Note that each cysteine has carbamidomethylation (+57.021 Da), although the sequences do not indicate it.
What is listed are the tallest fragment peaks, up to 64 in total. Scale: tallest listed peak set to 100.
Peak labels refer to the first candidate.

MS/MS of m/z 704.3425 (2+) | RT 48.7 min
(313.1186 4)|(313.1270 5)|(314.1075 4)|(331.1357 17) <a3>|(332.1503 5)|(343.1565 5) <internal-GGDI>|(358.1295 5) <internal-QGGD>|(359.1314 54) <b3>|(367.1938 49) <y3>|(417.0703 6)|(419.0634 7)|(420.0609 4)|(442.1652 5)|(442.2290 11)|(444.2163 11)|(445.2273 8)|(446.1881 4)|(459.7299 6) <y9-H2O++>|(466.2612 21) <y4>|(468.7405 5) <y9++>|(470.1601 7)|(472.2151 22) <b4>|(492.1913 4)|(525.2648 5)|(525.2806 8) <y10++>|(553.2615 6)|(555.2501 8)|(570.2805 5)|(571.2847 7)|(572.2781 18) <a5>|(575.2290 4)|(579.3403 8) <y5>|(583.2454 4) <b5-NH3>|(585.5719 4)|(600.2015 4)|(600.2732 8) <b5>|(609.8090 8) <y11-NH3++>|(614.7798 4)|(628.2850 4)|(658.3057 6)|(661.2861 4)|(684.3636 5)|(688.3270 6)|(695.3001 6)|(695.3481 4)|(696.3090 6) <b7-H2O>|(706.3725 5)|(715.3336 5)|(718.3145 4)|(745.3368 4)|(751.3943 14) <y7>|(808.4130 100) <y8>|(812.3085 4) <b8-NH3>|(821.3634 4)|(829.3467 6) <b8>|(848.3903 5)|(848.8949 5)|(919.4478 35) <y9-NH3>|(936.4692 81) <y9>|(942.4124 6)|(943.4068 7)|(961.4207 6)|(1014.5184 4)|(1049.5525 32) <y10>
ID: N(deam)GWIQGGDIVYGK, probability 95%
Mods: deamidation on N1
Molecular formula: C64H94N16O20
Mass error: -8.9 ppm
Share of listed intensity explained: 70%
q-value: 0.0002
Precursor neutral mass: 1406.670 Da

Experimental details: Sample details: organism: Macaca fascicularis; material: sperm. Protease used: trypsin. Data were collected on timsTOF Pro.